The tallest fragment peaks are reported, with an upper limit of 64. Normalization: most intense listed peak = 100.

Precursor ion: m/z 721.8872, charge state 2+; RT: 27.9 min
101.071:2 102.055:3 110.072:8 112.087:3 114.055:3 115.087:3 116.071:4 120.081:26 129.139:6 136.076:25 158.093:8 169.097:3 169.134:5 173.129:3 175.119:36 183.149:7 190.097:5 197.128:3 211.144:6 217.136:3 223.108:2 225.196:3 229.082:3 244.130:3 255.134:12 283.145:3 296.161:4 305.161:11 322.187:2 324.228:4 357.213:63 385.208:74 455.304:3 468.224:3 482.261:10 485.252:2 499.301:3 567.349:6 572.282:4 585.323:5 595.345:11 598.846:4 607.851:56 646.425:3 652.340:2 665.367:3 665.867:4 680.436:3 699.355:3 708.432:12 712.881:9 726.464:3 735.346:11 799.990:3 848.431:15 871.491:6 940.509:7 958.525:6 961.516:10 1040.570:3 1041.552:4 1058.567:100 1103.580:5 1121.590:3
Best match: QAGKPILYSYFR (high)
Modifications: none
Molecular formula: C69H103N17O17
Theoretical neutral mass: 1441.7718 Da
Mass error: -8.3 ppm
Intensity explained: 52%
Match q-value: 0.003
Taxon: Mus musculus
Observed mass: 1441.760 Da
Order not fixed by the main ion series: Q1-K4
Peak assignments:
101.071 2 a1
102.055 3 n/a
110.072 8 n/a
112.087 3 R-NH3 immonium
114.055 3 n/a
115.087 3 n/a
116.071 4 n/a
120.081 26 F immonium
129.139 6 n/a
136.076 25 Y immonium
158.093 8 y1-NH3
169.097 3 n/a
169.134 5 n/a
173.129 3 n/a
175.119 36 y1
183.149 7 internal PI-CO
190.097 5 n/a
197.128 3 n/a
211.144 6 internal PI
217.136 3 n/a
223.108 2 n/a
225.196 3 n/a
229.082 3 n/a
244.130 3 n/a
255.134 12 n/a
283.145 3 n/a
296.161 4 n/a
305.161 11 y2-NH3
322.187 2 y2
324.228 4 internal PIL
357.213 63 n/a
385.208 74 n/a
455.304 3 n/a
468.224 3 y3-NH3
482.261 10 n/a
485.252 2 y3
499.301 3 n/a
567.349 6 n/a
572.282 4 y4
585.323 5 y9-NH3 2+
595.345 11 b6
598.846 4 n/a
607.851 56 n/a
646.425 3 n/a
652.340 2 n/a
665.367 3 n/a
665.867 4 n/a
680.436 3 n/a
699.355 3 n/a
708.432 12 b7
712.881 9 parent-H2O 2+
726.464 3 n/a
735.346 11 y5
799.990 3 n/a
848.431 15 y6
871.491 6 b8
940.509 7 b9-H2O
958.525 6 b9
961.516 10 y7
1040.570 3 y8-H2O
1041.552 4 y8-NH3
1058.567 100 y8
1103.580 5 b10-H2O
1121.590 3 b10

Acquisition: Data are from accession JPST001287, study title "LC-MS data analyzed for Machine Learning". Organism of origin: Mus musculus. Sample details: strain: C57BL/6; material: liver; health: healthy adult male; extract: tryptic and Lys-C peptides; mix: light and heavy dimethyl-labelled liver digest 1:1. Proteins were cut into peptides with trypsin. Tandem mass spectra were obtained on Q Exactive.